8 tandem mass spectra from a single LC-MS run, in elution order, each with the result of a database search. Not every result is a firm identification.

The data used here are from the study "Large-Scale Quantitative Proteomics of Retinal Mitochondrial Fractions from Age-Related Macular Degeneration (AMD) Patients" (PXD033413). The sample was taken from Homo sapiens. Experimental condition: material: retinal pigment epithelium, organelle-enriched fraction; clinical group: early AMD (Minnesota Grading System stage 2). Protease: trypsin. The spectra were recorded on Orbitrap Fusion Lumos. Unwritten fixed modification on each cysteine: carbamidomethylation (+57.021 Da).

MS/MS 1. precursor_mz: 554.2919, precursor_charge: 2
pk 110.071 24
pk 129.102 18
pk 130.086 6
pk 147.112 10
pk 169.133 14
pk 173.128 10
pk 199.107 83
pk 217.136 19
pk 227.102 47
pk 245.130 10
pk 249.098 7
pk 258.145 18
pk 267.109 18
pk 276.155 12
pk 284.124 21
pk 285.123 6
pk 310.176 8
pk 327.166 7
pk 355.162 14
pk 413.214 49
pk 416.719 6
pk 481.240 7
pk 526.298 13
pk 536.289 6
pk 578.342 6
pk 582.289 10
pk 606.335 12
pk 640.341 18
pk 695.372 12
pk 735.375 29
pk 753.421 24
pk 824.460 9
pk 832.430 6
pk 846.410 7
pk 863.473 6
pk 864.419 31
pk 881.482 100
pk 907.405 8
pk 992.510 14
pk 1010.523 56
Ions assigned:
ion	m/z
y1+	147.112
y2+	276.155
y3+	413.214
y4+	526.298
y5+	640.341
y6+	753.421
y7+	824.460
y8+	881.482
y9+	1010.523
b2+	227.102
b3+	284.124
b4+	355.162
b6+	582.289
b7+	695.372
b8+	832.430
b8++	416.719
b9++	481.240
y1-H2O+	129.102
y1-NH3+	130.086
y2-H2O+	258.145
y8-H2O+	863.473
y9-H2O+	992.510
a2+	199.107
a4+	327.166
int HE-H2O	249.098
int HE	267.109
imm(H)	110.071
Match: PEGALNIHEK
ID confidence: 0.99

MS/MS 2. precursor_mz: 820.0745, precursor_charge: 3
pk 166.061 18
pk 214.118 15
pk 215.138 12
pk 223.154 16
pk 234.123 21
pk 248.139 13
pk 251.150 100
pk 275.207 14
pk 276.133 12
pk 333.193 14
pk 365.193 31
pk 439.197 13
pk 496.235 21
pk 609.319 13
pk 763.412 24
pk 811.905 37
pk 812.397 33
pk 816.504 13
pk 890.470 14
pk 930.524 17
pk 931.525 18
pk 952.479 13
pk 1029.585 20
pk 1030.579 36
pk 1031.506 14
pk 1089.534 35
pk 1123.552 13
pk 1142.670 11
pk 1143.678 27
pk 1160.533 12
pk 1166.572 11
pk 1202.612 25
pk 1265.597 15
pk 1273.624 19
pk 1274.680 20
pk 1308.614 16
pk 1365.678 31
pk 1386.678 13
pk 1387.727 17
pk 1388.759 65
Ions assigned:
ion	m/z
y8+	1031.506
y9+	1160.533
y10+	1273.624
y11+	1386.678
y16++	952.479
b2+	214.118
b5-NH3+	439.197
Match: VNNAGVVSGHHLLECPDELIER
ID confidence: 0.60

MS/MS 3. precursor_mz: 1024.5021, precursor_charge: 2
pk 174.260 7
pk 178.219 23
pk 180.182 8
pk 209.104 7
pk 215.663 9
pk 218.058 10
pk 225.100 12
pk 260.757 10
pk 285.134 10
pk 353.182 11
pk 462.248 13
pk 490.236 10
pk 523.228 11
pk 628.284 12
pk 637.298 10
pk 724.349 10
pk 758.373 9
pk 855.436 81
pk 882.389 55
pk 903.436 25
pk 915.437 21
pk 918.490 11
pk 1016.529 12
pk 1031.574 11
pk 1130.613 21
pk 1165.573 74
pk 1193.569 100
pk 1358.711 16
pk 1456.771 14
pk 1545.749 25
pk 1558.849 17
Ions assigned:
ion	m/z
y7+	758.373
y8+	855.436
b8+	882.389
b11+	1193.569
b15+	1545.749
b17++	915.437
b12-NH3++	637.298
a11+	1165.573
int SH	225.100
int HF	285.134
int PPAS	353.182
int PPASH	490.236
Match: RQPCAGPDTPIPPASHFSL
ID confidence: 0.90

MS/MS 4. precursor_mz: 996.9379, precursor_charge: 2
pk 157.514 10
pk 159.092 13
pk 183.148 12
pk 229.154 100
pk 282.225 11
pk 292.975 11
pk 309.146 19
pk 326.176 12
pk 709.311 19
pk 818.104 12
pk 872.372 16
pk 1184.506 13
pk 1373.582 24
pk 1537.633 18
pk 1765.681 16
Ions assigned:
ion	m/z
y2+	229.154
b6+	709.311
b7+	872.372
b12+	1373.582
y3-NH3+	326.176
b10-H2O+	1184.506
imm(W)	159.092
Match: LLDDHDYGSWGNYNNPL
ID confidence: 0.90

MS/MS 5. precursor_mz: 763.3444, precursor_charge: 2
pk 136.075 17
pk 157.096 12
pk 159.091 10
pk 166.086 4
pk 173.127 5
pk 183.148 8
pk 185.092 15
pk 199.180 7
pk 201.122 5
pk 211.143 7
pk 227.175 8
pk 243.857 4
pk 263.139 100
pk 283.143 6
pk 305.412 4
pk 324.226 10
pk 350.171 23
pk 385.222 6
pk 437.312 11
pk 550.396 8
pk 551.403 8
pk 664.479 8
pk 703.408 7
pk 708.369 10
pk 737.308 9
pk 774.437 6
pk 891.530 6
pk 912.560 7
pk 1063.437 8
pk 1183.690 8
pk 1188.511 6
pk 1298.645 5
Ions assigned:
ion	m/z
y1+	166.086
y2+	263.139
y3+	350.171
b7+	737.308
b9+	1063.437
int SP-CO	157.096
int IS-CO	173.127
int SP	185.092
int IS	201.122
imm(Y)	136.075
Match: LGDSSNYYYISPF
ID confidence: 0.90

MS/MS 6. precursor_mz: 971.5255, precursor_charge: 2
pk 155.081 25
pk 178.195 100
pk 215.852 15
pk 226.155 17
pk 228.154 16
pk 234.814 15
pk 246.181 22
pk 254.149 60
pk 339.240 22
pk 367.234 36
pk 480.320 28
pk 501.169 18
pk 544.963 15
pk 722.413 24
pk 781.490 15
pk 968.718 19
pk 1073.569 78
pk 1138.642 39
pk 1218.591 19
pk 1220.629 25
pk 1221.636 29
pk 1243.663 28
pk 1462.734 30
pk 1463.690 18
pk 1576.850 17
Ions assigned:
ion	m/z
y2+	246.181
y9+	1073.569
y10+	1220.629
y12+	1462.734
b2+	155.081
b3+	254.149
b4+	367.234
b5+	480.320
b7+	722.413
a3+	226.155
a4+	339.240
y10+ iso1	1221.636
Match: PGVLLNQFPCENLLTVK
ID confidence: 0.90

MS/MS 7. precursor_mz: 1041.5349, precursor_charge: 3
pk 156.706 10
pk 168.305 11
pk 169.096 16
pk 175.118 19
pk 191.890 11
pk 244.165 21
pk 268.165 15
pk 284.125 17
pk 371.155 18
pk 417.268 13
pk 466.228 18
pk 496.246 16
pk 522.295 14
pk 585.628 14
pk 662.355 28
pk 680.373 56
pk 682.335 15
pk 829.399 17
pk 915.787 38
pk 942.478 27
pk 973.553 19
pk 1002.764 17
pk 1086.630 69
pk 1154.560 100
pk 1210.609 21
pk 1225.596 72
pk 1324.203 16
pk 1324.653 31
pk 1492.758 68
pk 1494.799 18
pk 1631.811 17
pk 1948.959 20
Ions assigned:
ion	m/z
y1+	175.118
y4+	496.246
y5+	682.335
y6+	829.399
y7+	942.478
y9+	1154.560
y10+	1225.596
y11+	1324.653
y13+	1492.758
b5+	522.295
b7+	680.373
b10+	973.553
b11+	1086.630
b7-H2O+	662.355
a3+	244.165
int AP	169.096
int PAV	268.165
int PAD	284.125
int PADS	371.155
Match: AVTLHSAPPVLPADSSSPAVAPDLFWGTYR
ID confidence: 0.90

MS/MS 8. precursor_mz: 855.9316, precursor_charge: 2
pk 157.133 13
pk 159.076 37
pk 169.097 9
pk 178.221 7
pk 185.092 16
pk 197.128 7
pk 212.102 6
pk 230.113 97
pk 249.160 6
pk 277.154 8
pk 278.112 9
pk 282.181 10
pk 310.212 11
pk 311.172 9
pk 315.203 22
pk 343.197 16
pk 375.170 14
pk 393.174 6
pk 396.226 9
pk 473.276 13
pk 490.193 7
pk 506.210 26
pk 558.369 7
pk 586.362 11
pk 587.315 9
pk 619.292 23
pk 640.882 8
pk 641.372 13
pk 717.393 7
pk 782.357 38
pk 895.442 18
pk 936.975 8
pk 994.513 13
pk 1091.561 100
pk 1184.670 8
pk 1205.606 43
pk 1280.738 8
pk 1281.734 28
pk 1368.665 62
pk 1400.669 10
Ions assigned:
ion	m/z
y3+	375.170
y4+	506.210
y5+	619.292
y6+	782.357
y7+	895.442
y8+	994.513
y9+	1091.561
y10+	1205.606
y11+	1368.665
b2+	159.076
b3+	230.113
b4+	343.197
b3-H2O+	212.102
a4+	315.203
int PV	197.128
int IY-CO	249.160
int IY	277.154
int YN	278.112
int PVI	310.212
int NPV	311.172
int PVIY	473.276
int PVIYI	586.362
Match: SAAIYNPVIYIMMN(-nh3)K
ID confidence: 0.70